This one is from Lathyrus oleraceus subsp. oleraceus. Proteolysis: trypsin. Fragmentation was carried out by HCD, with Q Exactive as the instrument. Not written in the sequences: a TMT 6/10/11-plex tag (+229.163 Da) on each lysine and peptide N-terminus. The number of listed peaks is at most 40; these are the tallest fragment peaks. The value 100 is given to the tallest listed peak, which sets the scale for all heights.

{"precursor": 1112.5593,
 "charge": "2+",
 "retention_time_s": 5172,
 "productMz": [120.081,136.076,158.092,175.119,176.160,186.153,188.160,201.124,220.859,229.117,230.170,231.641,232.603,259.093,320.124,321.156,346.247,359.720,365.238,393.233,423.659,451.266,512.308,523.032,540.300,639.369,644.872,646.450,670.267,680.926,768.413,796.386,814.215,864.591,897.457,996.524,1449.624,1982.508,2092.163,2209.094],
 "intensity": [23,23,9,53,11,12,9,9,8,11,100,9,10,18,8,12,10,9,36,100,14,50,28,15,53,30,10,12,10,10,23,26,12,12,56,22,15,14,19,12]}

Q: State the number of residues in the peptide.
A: It has 16 residues.

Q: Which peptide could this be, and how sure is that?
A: YFVEEVIGFDETDLYR
Chance of being right: 99%

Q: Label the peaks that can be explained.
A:
175.119 y1
451.266 y3
796.386 y6
393.233 b1
540.300 b2
639.369 b3
768.413 b4
897.457 b5
996.524 b6
158.092 y1-NH3
321.156 y2-NH3
365.238 a1
512.308 a2
201.124 internal VE-CO
229.117 internal VE
259.093 internal EE
320.124 internal GFD
120.081 imm. F
136.076 imm. Y
230.170 intact tag

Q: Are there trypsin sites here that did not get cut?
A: Missed cleavages: none.

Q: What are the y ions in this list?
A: y1, y3 and y6.

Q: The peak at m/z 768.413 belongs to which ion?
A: Peak at m/z 768.413, assigned b4: the first 4 residues (YFVE), charge 1+.